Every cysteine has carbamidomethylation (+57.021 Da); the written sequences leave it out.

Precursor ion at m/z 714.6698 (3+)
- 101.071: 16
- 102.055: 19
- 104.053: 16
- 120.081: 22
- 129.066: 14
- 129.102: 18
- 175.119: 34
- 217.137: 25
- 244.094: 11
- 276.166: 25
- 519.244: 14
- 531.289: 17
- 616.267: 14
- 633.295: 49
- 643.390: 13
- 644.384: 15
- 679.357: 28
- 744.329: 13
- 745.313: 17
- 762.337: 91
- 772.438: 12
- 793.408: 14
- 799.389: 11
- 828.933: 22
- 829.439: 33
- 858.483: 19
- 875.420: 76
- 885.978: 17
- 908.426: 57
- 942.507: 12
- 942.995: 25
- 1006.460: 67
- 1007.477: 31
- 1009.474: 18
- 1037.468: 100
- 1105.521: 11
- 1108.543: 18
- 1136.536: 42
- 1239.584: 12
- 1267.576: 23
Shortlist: {"LRFFDNDEVMIENNETR": "99%"}
PTMs: none; Elemental formula: C91H140N26O32S; Monoisotopic mass: 2140.9848 Da; Precursor mass error: +1.3 ppm; Share of listed intensity explained: 70%; Bond coverage: 9 of 16; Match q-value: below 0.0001; Protein: Cytolethal distending toxin subunit A (HCBAA847_0732, A0AAI8MLM7); Location: 163-179; Taxon: Helicobacter cinaedi; Observed mass: 2140.988 Da; Order taken from the database: L1-D5, N6-D7, N13-E15
Peak labels:
* 102.055 = immonium E
* 104.053 = immonium M
* 120.081 = immonium F
* 175.119 = y1+
* 244.094 = EN internal
* 276.166 = y2+
* 616.267 = y5-NH3+
* 633.295 = y5+
* 679.357 = b5+
* 744.329 = y6-H2O+
* 745.313 = y6-NH3+
* 762.337 = y6+
* 875.420 = y7+
* 908.426 = b7+
* 1006.460 = y8+
* 1009.474 = a8+
* 1037.468 = b8+
* 1105.521 = y9+
* 1108.543 = a9+
* 1136.536 = b9+
* 1239.584 = a10+
* 1267.576 = b10+

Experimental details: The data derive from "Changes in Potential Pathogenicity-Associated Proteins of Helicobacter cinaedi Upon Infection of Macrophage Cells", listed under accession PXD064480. The analysed material came from Helicobacter cinaedi CCUG 18818 = ATCC BAA-847. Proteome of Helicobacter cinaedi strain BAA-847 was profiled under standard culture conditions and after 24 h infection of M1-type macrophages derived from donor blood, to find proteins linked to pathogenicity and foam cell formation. Recorded for this sample: strain: ATCC BAA-847. Cleaved with trypsin. Spectra were acquired on Q Exactive HF.